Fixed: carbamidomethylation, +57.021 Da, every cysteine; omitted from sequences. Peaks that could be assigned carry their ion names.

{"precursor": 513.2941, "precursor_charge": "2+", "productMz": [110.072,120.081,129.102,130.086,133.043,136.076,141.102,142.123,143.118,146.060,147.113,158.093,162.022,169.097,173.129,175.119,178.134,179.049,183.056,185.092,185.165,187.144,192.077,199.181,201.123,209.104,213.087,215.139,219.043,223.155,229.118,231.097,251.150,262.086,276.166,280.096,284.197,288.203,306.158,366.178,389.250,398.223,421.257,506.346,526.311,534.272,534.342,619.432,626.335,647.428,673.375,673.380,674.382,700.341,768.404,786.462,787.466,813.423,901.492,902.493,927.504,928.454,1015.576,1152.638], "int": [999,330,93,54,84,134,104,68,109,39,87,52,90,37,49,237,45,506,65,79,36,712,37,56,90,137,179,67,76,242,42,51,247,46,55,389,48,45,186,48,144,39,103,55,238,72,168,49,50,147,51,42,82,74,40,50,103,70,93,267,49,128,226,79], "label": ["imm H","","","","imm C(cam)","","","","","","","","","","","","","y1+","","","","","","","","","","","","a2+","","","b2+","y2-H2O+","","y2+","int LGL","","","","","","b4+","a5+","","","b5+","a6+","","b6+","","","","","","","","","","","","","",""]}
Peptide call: HLGLLLVTC
Assignment confidence: 99%
Mods: only the fixed ones
Precursor mass error: -0.3 ppm
Cleavage: one end was not made by the enzyme

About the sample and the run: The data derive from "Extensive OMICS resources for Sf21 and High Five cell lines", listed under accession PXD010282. The study covers Spodoptera frugiperda and Trichoplusia ni. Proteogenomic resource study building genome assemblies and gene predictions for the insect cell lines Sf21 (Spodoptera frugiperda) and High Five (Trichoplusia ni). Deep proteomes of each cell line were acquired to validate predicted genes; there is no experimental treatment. The sample: strain: Sf21; material: cells; extract: tryptic peptides, high pH reversed-phase prefractionated; method: MaxQuant Andromeda peak list, HCD FTMS. enzyme=trypsin. Peaks come from MaxQuant's processed lists, in which most multiply charged fragments are given as 1+.